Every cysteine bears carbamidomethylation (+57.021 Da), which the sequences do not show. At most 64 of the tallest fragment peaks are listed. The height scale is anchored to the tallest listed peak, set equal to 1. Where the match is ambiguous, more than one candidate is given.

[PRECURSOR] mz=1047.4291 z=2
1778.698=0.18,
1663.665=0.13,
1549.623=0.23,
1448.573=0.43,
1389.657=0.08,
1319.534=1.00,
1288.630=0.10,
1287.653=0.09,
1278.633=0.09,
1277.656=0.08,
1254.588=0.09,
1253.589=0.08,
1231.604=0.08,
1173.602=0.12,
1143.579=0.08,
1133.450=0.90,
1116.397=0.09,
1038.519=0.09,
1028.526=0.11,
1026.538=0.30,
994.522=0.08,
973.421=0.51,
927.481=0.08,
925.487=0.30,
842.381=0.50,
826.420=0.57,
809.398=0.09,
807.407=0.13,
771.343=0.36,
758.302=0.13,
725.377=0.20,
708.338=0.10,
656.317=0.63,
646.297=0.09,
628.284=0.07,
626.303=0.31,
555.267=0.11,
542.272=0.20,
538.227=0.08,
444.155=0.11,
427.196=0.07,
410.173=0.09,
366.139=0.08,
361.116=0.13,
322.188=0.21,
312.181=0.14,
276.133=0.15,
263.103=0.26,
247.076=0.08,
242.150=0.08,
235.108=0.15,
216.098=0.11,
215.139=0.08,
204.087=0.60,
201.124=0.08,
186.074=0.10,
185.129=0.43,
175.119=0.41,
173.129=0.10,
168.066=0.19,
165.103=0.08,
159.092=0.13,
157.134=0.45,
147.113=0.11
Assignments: y1 +R = 175.119 | y2 +F = 322.188 | y4 +GY = 542.272 | y5 +N = 656.317 | y6 +D = 771.343 | y7 +A = 842.381 | y8 +M = 973.421 | y9 +C = 1133.450 | y10 +W = 1319.534 | y11 +E = 1448.573 | y12 +T = 1549.623 | y13 +N = 1663.665 | y14 +D = 1778.698 | b2 +AI = 185.129 | b7-NH3 = 758.302 | a2 = 157.134 | internal-NT = 216.098 | internal-MD = 247.076 | internal-MDN = 361.116 | immonium W = 159.092
Ranked matches:
#1 AIMDNTEWCMADNGYFR | 0.99
PTMs: only the fixed ones | Elemental formula: C89H128N24O29S3 | Theoretical neutral mass: 2092.8441 Da | Intensity explained: 54% | Cleavages seen: 14 of 16 | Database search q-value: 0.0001 | Residues whose order the peaks leave open: A1-I2, G14-Y15

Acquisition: Cleavage enzyme: trypsin.